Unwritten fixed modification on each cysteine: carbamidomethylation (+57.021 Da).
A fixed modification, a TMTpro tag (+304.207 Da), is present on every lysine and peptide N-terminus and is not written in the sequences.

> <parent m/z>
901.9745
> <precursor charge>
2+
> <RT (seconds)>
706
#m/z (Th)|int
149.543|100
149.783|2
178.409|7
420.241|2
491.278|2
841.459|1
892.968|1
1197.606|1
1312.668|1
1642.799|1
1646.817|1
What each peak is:
| m/z | ion |
|---|---|
| 841.46 | y5 |
| 1312.67 | y9 |
| 420.24 | b1 |
| 491.28 | b2 |
| 1197.61 | y8-H2O |
| 892.97 | parent-H2O 2+ |
Hits:
- DAPW(ox)TASSSEK 35%
Measured neutral mass: 1801.934 Da

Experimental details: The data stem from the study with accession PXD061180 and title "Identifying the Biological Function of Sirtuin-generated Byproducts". Taxon: Homo sapiens. Sample conditions: strain: HCT116; material: cell lysate; extract: soluble fraction after 48-58 °C heat gradient; multiplexed treatments: water control, O-acetyl-ADP-ribose, ADP-ribose, nicotinamide, NAD, AMP (1 mM each). Proteins were subjected to digestion with trypsin. The peptide ions were fragmented by HCD; the mass spectrometer was Orbitrap Fusion Lumos.